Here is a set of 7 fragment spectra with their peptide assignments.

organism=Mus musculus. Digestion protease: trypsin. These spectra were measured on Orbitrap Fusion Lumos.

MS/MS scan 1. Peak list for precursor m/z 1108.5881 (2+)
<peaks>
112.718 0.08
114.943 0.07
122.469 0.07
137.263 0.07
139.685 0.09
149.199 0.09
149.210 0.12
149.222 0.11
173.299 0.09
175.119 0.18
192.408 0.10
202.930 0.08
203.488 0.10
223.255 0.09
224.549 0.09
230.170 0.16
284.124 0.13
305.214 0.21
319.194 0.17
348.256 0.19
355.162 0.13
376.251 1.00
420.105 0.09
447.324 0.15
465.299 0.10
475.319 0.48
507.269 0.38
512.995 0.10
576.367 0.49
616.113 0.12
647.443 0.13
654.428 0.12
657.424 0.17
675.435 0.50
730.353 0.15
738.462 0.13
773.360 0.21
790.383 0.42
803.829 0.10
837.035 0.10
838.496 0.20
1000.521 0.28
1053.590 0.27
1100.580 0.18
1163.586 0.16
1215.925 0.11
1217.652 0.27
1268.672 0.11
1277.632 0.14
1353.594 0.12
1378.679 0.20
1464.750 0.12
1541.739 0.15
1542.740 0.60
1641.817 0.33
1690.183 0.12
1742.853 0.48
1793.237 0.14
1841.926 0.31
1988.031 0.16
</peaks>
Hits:
  [+304.2071]-AVTVYTNYPLPGEAFNR (0.99)
Elemental formula: C96[13C]7H155N23[15N]2O29
Precursor error: +0.8 ppm
Matched intensity: 52%
Protein's organism: Mus musculus
Neutral mass: 2215.162 Da
Peaks accounted for:
376.25,b1
675.44,b4
576.37,b3
475.32,b2
790.38,y7
507.27,y4
1000.52,y9
1053.59,b7
773.36,y7-NH3
305.21,whole tag
1378.68,y12
838.50,b5
348.26,a1
175.12,y1
657.42,b4-H2O
1163.59,y10
447.32,a2
1541.74,y13
1277.63,y11
355.16,internal PGEA
284.12,internal PGE
647.44,a4

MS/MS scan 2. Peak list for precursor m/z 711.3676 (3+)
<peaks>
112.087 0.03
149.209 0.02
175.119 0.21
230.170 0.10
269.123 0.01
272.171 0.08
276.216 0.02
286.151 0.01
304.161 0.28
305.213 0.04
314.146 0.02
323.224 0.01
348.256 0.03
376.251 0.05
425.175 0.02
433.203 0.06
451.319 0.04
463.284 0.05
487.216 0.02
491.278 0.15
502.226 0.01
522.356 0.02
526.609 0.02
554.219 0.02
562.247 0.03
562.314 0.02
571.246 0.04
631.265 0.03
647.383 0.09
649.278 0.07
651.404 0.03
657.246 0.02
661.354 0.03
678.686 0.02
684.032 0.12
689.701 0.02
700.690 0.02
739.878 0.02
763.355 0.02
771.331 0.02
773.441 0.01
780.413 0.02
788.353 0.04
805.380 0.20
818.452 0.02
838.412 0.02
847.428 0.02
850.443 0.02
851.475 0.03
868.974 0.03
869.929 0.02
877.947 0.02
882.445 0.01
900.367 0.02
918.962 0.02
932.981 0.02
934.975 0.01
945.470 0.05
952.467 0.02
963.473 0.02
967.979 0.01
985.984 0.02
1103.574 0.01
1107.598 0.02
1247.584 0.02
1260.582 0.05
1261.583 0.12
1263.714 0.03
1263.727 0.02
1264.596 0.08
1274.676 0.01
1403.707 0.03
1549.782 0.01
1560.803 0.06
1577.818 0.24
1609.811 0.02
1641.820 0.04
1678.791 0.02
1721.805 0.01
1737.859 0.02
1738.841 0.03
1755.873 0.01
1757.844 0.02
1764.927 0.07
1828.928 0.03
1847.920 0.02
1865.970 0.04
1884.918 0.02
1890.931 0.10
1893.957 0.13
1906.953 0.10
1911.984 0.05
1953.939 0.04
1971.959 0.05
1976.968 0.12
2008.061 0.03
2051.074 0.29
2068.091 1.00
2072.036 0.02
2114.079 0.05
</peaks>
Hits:
  [+304.2071]-ADAM[+15.9949]AK[+304.2071]DRSEEER (0.99)
Elemental formula: C74[13C]14H148N22[15N]4O32S
Precursor error: -0.7 ppm
Matched intensity: 32%
Protein's organism: Mus musculus
Neutral mass: 2131.081 Da
Peaks accounted for:
304.16,y2
1577.82,y11-CH4SO
175.12,y1
805.38,y6
491.28,b2
649.28,y5
1764.93,b11-CH4SO
433.20,y3
376.25,b1
463.28,a2
788.35,y6-NH3
305.21,whole tag
1641.82,y11
1828.93,b11
562.25,y4
1263.71,b7-CH4SO
1738.84,y12-H2O
348.26,a1
631.27,y5-H2O
112.09,imm(R-NH3)
562.31,b3
850.44,b10²⁺
286.15,y2-H2O
502.23,internal RSEE

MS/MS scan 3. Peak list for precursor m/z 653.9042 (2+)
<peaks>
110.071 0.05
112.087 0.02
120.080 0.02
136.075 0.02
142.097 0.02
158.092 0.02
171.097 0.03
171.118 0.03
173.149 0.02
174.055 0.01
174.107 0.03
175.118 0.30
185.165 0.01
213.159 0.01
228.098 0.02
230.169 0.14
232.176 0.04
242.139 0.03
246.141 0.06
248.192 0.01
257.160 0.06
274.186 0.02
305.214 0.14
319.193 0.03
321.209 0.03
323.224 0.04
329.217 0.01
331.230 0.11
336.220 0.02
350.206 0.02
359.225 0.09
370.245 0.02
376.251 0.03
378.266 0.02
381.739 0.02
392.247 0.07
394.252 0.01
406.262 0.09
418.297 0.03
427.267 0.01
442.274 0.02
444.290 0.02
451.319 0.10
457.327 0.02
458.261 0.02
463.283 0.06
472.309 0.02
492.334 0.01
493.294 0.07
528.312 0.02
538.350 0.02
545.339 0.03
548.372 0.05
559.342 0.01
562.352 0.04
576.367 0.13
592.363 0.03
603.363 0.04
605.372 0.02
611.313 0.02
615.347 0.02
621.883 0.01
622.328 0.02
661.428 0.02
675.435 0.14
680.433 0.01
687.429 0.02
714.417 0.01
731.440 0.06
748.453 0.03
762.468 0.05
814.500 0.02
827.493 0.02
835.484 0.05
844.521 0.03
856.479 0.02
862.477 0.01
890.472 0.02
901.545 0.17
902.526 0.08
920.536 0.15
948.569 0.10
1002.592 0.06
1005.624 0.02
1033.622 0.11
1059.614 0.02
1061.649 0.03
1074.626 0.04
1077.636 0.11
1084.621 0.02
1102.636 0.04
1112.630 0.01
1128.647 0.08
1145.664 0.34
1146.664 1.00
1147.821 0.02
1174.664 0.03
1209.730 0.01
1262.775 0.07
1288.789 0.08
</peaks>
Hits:
  [+304.2071]-TGIVSTGLVR (0.99)
Elemental formula: C51[13C]7H104N14[15N]2O17
Precursor error: -0.2 ppm
Matched intensity: 33%
Neutral mass: 1305.794 Da
Peaks accounted for:
175.12,y1
901.55,y9
920.54,b7
305.21,whole tag
675.44,b4
576.37,b3
1033.62,b8
406.26,b1
902.53,b7-H2O
257.16,y2-NH3
731.44,y7
463.28,b2
762.47,b5
548.37,a3
545.34,y5
844.52,y8
1005.62,a8
158.09,y1-NH3
615.35,y6-NH3
274.19,y2
444.29,y4
378.27,a1
827.49,y8-NH3
528.31,y5-NH3
112.09,imm(R-NH3)
370.25,y3-NH3
442.27,y9-H2O²⁺
427.27,y4-NH3
714.42,y7-NH3

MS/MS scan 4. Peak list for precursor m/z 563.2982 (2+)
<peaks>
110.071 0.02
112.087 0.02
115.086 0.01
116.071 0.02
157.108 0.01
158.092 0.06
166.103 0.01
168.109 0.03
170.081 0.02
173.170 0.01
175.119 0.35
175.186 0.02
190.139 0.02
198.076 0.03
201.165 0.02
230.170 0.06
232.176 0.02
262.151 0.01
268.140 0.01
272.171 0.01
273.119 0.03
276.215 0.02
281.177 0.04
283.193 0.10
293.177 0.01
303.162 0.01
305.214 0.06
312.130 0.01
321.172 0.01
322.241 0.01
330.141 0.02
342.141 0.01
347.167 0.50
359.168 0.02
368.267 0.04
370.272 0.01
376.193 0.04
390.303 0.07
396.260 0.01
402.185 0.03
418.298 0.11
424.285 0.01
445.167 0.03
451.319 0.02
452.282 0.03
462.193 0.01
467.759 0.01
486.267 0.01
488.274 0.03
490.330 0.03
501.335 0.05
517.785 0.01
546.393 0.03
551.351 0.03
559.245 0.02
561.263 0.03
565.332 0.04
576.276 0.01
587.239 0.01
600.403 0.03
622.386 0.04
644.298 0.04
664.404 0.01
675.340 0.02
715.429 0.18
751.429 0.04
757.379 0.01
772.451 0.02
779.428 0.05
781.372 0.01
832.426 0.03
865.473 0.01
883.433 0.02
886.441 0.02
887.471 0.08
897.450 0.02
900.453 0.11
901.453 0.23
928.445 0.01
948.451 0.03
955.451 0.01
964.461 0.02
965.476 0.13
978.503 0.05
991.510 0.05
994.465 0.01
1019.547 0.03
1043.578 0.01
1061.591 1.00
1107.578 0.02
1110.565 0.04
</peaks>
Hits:
  [+304.2071]-LM[+15.9949]VDGDR (0.99)
Elemental formula: C40[13C]7H81N11[15N]2O16S
Precursor error: -0.2 ppm
Matched intensity: 37%
Protein's organism: Mus musculus
Neutral mass: 1124.582 Da
Peaks accounted for:
347.17,y3
175.12,y1
715.43,b4-CH4SO
418.30,b1
390.30,a1
158.09,y1-NH3
305.21,whole tag
501.34,b2-CH4SO
779.43,b4
751.43,a4
644.30,y6-CH4SO
565.33,b2
561.26,y5
445.17,y4-NH3
600.40,b3-CH4SO
273.12,y2-NH3
330.14,y3-NH3
112.09,imm(R-NH3)
772.45,b5-CH4SO
462.19,y4
664.40,b3
157.11,y1-H2O

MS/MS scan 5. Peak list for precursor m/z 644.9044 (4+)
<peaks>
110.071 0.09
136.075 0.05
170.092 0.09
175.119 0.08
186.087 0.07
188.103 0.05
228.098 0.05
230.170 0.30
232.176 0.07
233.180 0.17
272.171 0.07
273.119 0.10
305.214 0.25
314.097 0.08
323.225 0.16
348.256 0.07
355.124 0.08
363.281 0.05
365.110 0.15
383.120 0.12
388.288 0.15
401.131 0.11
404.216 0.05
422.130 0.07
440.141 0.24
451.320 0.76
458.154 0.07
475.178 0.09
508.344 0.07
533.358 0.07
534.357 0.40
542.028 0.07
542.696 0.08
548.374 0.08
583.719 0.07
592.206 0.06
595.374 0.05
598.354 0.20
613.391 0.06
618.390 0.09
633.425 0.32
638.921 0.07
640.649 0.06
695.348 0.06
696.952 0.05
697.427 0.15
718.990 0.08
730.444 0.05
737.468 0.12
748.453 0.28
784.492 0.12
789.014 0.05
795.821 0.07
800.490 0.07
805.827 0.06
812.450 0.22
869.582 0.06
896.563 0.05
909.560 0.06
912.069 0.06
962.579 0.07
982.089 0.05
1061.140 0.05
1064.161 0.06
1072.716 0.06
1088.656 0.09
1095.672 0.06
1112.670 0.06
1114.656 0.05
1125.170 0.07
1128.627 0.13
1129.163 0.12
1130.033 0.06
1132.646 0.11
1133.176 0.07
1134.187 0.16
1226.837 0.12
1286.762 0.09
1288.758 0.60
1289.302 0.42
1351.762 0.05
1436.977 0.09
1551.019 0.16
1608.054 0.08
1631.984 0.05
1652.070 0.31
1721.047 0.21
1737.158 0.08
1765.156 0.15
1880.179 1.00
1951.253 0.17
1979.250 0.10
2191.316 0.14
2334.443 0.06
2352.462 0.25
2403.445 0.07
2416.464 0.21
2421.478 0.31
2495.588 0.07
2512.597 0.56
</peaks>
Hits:
  [+304.2071]-GK[+304.2071]K[+304.2071]PLNTLDVM[+15.9949]K[+304.2071] (0.99)
Elemental formula: C91[13C]28H206N20[15N]8O30S
Precursor error: +0.3 ppm
Matched intensity: 37%
Protein's organism: Mus musculus
Neutral mass: 2575.588 Da
Peaks accounted for:
1880.18,b9
451.32,y1
534.36,y2-CH4SO
633.43,y3-CH4SO
1652.07,b7
748.45,y4-CH4SO
305.21,whole tag
812.45,y4
598.35,y2
1951.25,a10
1551.02,b6
1765.16,b8
697.43,y3
1226.84,b3
1979.25,b10
1436.98,b5
1286.76,y9-CH4SO
1737.16,a8
718.99,b5²⁺
962.58,y6-CH4SO
640.65,prec-NH3⁴⁺

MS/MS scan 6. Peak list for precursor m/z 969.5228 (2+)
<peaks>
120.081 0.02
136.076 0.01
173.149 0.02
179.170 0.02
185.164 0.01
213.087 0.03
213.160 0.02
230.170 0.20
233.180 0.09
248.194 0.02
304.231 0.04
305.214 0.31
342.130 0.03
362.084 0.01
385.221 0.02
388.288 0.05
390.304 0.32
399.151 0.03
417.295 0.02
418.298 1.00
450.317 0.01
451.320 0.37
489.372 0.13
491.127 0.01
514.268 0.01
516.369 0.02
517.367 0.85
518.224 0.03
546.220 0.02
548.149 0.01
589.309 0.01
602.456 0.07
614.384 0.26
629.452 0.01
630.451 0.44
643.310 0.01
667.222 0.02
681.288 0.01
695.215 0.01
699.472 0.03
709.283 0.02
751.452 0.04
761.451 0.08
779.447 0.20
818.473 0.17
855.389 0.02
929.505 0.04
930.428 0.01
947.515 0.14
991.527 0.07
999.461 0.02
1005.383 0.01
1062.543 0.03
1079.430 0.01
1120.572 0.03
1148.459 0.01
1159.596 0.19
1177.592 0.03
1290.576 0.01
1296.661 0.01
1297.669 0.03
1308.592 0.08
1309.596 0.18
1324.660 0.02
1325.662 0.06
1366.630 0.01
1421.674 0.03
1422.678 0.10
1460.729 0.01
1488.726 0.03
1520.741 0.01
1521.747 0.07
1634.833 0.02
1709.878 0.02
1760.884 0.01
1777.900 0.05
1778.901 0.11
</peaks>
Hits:
  [+304.2071]-LVIC[+45.9877]PDEGFYK[+304.2071] (0.90)
Protein's organism: Mus musculus
Neutral mass: 1937.031 Da
Peaks accounted for:
418.30,b1
517.37,b2
630.45,b3
451.32,y1
390.30,a1
305.21,whole tag
614.38,y2
779.45,b4
1159.60,y7
818.47,y4
947.52,y5
489.37,a2
1308.59,y8
761.45,y3
602.46,a3
991.53,b6
751.45,a4
929.51,y5-H2O
342.13,internal PDE
1120.57,b7
213.09,internal PD
1421.67,y9
1062.54,y6
399.15,internal PDEG
1177.59,b8
546.22,internal PDEGF
213.16,internal VI
120.08,imm(F)
1324.66,b9
709.28,internal PDEGFY
491.13,internal C[+45.9877]PDE
136.08,imm(Y)
1520.74,y10
362.08,internal C[+45.9877]PD
185.16,internal VI-CO
1290.58,y8-H2O
1296.66,a9

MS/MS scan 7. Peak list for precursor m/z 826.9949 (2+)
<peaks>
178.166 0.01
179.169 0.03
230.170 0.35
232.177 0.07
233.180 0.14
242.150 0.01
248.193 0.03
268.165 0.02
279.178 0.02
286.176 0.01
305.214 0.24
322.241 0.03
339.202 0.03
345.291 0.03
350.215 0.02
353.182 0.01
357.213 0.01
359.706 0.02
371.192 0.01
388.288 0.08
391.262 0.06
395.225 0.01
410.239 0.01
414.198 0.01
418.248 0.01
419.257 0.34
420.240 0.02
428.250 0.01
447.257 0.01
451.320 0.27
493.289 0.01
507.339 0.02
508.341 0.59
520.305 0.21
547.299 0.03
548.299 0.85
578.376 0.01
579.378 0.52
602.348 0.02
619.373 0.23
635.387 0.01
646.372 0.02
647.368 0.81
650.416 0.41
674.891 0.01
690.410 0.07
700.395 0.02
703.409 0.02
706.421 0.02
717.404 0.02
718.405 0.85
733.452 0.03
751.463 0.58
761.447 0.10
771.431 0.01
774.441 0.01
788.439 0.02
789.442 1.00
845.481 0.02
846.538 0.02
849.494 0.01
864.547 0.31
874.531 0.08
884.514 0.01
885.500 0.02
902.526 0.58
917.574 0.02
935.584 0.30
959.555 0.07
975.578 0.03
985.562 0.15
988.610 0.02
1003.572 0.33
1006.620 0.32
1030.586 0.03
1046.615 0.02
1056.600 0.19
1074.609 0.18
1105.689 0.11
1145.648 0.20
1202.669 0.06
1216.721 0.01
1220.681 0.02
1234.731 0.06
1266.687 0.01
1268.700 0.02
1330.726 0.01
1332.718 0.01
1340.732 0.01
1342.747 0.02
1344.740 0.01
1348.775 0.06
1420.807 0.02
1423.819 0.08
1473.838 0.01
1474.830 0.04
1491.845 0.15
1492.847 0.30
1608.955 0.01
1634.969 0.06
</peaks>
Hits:
  [+304.2071]-NEVAALTAAGK[+304.2071] (0.99)
Elemental formula: C60[13C]14H127N15[15N]4O22
Precursor error: -0.1 ppm
Matched intensity: 83%
Protein's organism: Mus musculus
Neutral mass: 1651.975 Da
Peaks accounted for:
789.44,b5
718.41,b4
548.30,b2
647.37,b3
508.34,y2
902.53,b6
751.46,y5
579.38,y3
650.42,y4
419.26,b1
1003.57,b7
1006.62,y8
864.55,y6
935.58,y7
451.32,y1
305.21,whole tag
619.37,a3
520.31,a2
1145.65,b9
1056.60,b8-H2O
1074.61,b8
985.56,b7-H2O
1105.69,y9
761.45,a5
874.53,a6
690.41,a4
391.26,a1
1202.67,b10
1234.73,y10
733.45,y5-H2O
975.58,a7
885.50,b6-NH3
917.57,y7-H2O
268.17,internal ALT-H2O
1046.62,a8
988.61,y8-H2O
846.54,y6-H2O
700.40,b4-H2O
357.21,internal AALT
1216.72,y10-H2O
771.43,b5-H2O
371.19,internal EVAA
286.18,internal ALT
242.15,internal VAA
884.51,b6-H2O